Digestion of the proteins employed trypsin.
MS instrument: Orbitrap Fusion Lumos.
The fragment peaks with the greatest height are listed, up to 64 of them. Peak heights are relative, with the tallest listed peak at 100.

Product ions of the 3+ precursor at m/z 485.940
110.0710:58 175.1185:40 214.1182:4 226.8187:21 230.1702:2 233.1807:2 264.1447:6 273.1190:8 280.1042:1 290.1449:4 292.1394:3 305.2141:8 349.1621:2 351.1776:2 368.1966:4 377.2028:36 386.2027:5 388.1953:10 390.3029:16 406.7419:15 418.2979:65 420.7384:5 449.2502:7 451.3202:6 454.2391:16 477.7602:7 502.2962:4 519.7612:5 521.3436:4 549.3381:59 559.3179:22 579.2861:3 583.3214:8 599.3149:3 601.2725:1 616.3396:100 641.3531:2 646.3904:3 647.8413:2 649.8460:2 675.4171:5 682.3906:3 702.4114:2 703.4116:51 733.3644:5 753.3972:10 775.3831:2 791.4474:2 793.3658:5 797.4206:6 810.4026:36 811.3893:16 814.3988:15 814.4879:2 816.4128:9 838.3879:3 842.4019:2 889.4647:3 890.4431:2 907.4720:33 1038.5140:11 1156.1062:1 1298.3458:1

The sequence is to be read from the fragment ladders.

Precursor neutral mass is 1454.798 Da (m/z 485.940, charge state 3+).

y ions, from the C-terminus, starting at water plus a proton (19.018):
y1 175.1185: +156.1007 = R
y2 290.1449: +115.0264 = D
y4 502.2962: +212.1513 = maybe L/I + V; order not shown
y5 559.3179: +57.0217 = G
y6 616.3396: +57.0217 = G
y7 753.3972: +137.0576 = H
y9 907.4720: +154.0748 = maybe G + P; order not shown
y10 1038.5140: +131.0420 = M
Step from the final y ion to the whole peptide (MH+): 417.29 = L/I with the terminal +304.21

b series, read from the N-terminus, starting from a proton (1.007):
b1 418.2979: +417.2906 = L/I with the terminal +304.21
b2 549.3381: +131.0402 = M
b3 646.3904: +97.0523 = P
b4 703.4116: +57.0212 = G

These singly charged ions give only part of the sequence: (tmtpro)-LMPGHGG{212.1513}DR. Each L may be isoleucine.

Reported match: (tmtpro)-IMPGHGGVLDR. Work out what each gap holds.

212.1513: VL, 212.152 by calculation
Total: 1454.799 Da calculated, 1454.798 Da from the precursor.

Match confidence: secure
Peak annotations: 175.1185 y1 +R, 290.1449 y2 +D, 502.2962 y4 +VL, 559.3179 y5 +G, 616.3396 y6 +G, 753.3972 y7 +H, 377.2028 y7^2+, 907.4720 y9 +PG, 454.2391 y9^2+, 1038.5140 y10 +M, 519.7612 y10^2+, 418.2979 b1 +(tmtpro)-I, 549.3381 b2 +M, 646.3904 b3 +P, 703.4116 b4 +G, 420.7384 b5^2+ +H, 449.2502 b6^2+ +G, 477.7602 b7^2+ +G, 641.3531 b10^2+ +VLD, 273.1190 y2-17, 386.2027 y3-17, 599.3149 y6-17, 368.1966 y7-18^2+, 889.4647 y9-18, 890.4431 y9-17, 390.3029 a1, 521.3436 a2, 675.4171 a4, 214.1182 int(GGV), 292.1394 int(PGH), 349.1621 int(PGHG), 351.1776 int(HGGV), 110.0710 imm(H), 305.2141 intact tag